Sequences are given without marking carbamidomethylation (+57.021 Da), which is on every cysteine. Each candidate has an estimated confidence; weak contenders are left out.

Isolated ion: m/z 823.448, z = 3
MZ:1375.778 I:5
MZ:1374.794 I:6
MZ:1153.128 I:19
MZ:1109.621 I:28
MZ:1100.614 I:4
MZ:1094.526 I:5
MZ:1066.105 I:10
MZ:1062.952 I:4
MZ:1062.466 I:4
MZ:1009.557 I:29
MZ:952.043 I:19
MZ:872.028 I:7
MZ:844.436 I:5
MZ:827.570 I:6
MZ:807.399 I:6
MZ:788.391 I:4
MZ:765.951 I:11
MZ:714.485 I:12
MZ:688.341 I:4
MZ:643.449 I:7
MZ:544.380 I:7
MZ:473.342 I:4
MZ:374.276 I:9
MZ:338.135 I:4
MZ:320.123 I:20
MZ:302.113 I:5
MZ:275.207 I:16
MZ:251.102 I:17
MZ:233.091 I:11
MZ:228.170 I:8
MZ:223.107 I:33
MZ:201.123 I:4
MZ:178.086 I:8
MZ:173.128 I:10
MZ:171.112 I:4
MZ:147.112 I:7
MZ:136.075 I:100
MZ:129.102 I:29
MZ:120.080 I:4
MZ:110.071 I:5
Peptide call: YSSLDCVLRPTEGYLAVAVVKK
ID confidence: 0.99
Formula: C111H182N28O33S
Calculated mass: 2467.3145 Da
Explained intensity: 89%
Cleavages seen: 16 of 21
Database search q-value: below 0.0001
Order not shown by the fragments: V7-L8, P10-Y14
Interpreted peaks:
* 136.075 = Y immonium
* 223.107 = a2
* 1009.557 = y18++
* 129.102 = y1-H2O
* 1109.621 = y20++
* 320.123 = b3-H2O
* 952.043 = y17++
* 1153.128 = y21++
* 251.102 = b2
* 275.207 = y2
* 714.485 = y7
* 233.091 = b2-H2O
* 765.951 = y14++
* 1066.105 = y19++
* 173.128 = int(SL-CO)
* 374.276 = y3
* 228.170 = int(VK)
* 147.112 = y1
* 872.028 = y16++
* 544.380 = y5
* 643.449 = y6
* 827.570 = y8
* 1374.794 = y13
* 1094.526 = b9
* 338.135 = b3
* 201.123 = int(SL)
* 171.112 = int(AV)
* 473.342 = y4
* 1100.614 = y20-H2O++

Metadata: Protein cleavage by trypsin. Measurements were performed with Orbitrap Exploris 480 as the instrument.